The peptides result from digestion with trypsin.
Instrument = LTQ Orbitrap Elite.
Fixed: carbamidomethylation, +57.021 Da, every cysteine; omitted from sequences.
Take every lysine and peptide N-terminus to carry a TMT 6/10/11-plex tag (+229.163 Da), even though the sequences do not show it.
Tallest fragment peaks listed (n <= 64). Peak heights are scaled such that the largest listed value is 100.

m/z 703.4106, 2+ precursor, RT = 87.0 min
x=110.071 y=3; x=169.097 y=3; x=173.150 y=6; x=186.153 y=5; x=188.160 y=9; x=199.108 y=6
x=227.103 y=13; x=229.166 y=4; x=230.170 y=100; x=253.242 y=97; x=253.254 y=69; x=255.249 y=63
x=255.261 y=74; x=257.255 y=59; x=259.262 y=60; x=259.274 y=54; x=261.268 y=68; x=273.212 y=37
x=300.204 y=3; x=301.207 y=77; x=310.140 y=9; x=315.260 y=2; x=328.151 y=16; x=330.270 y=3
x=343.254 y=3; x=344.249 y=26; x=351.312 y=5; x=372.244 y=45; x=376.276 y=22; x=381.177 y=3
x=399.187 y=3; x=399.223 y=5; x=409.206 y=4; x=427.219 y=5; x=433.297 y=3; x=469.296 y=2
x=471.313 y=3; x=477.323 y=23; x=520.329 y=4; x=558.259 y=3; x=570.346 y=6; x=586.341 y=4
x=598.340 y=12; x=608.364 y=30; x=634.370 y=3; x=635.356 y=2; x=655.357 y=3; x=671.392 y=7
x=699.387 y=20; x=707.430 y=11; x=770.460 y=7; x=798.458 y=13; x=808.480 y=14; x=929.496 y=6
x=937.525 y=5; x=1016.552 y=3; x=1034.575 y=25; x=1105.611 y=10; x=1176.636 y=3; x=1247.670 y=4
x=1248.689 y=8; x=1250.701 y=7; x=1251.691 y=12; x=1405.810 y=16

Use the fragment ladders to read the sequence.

Given a precursor m/z of 703.4106 and a charge of 2+, the neutral mass equals 1404.807 Da.

From the C-terminus, the y series, with water plus one proton (19.018) as its origin:
y1 376.276: +357.258 = K(+229.16)
y2 477.323: +101.047 = T
y3 608.364: +131.041 = M
y4 707.430: +99.066 = V
y5 808.480: +101.050 = T
y6 937.525: +129.045 = E
y7 1034.575: +97.050 = P
y8 1105.611: +71.036 = A
MH+ minus the last y ion: 300.20 = A with the terminal +229.16

b ladder, starting at 1.007 for a proton, read from the N-terminus:
b1 301.207: +300.200 = A with the terminal +229.16
b2 372.244: +71.037 = A
b3 469.296: +97.052 = P
b4 598.340: +129.044 = E
b5 699.387: +101.047 = T
b6 798.458: +99.071 = V
b7 929.496: +131.038 = M
Remainder from the last b ion to MH+ minus water: 458.31 = possibly K(+229.16) + T

matched_peptide = AAPETVMTK; calculated_mass = 1404.805 Da.

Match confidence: near certain, 99%
Labelled peaks: {"376.276": "y1", "477.323": "y2", "608.364": "y3", "707.430": "y4", "808.480": "y5", "937.525": "y6", "1034.575": "y7", "1105.611": "y8", "301.207": "b1", "372.244": "b2", "469.296": "b3", "598.340": "b4", "699.387": "b5", "798.458": "b6", "929.496": "b7", "273.212": "a1", "344.249": "a2", "570.346": "a4", "671.392": "a5", "770.460": "a6", "1405.810": "parent", "310.140": "int(PET-H2O)", "328.151": "int(PET)", "399.187": "int(APET)", "427.219": "int(PETV)", "558.259": "int(PETVM)", "230.170": "intact tag"}